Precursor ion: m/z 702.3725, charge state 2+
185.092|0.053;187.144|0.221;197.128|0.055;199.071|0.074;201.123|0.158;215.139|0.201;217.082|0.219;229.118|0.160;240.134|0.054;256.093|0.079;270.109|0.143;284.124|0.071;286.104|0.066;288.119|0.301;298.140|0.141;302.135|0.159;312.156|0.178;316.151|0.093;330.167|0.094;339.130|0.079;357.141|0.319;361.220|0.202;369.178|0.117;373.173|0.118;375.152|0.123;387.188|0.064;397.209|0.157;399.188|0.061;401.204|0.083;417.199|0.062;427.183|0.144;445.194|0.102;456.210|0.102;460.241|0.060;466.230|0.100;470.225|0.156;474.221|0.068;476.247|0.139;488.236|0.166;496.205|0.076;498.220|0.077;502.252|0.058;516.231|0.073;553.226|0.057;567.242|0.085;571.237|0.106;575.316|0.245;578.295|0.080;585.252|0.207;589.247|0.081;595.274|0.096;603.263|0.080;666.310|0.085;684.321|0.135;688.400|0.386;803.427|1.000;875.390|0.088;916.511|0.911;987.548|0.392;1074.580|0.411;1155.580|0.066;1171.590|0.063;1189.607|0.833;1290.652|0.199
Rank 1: LTDSAIDIVDSVR, probability 99%
Formula: C59H102N16O23 | Theoretical neutral mass: 1402.7304 Da | Error: +0.1 ppm | Share of listed intensity explained: 66% | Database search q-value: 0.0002 | Species: Saccharomyces cerevisiae | Neutral mass: 1402.730 Da | Order not shown by the fragments: S11-R13
Annotation: 361.220 (y3); 476.247 (y4); 575.316 (y5); 688.400 (y6); 803.427 (y7); 916.511 (y8); 987.548 (y9); 1074.580 (y10); 1189.607 (y11); 1290.652 (y12); 215.139 (b2); 330.167 (b3); 417.199 (b4); 488.236 (b5); 1171.590 (y11-H2O); 197.128 (b2-H2O); 312.156 (b3-H2O); 399.188 (b4-H2O); 470.225 (b5-H2O); 187.144 (a2); 460.241 (a5); 199.071 (int(TD-H2O)); 201.123 (int(ID-CO)); 217.082 (int(TD)); 229.118 (int(ID)); 284.124 (int(VDS-H2O)); 302.135 (int(VDS)); 375.152 (int(TDSA)); 387.188 (int(DSAI)); 401.204 (int(VDSV))

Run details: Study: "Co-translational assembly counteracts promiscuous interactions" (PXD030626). Species sampled: Saccharomyces cerevisiae. Sample conditions: material: affinity pull-down eluate. Digestion of the proteins employed trypsin. Note that the instrument was Orbitrap Fusion Lumos. Multiply charged fragments may be listed at their singly charged m/z, since the data were charge-deconvoluted.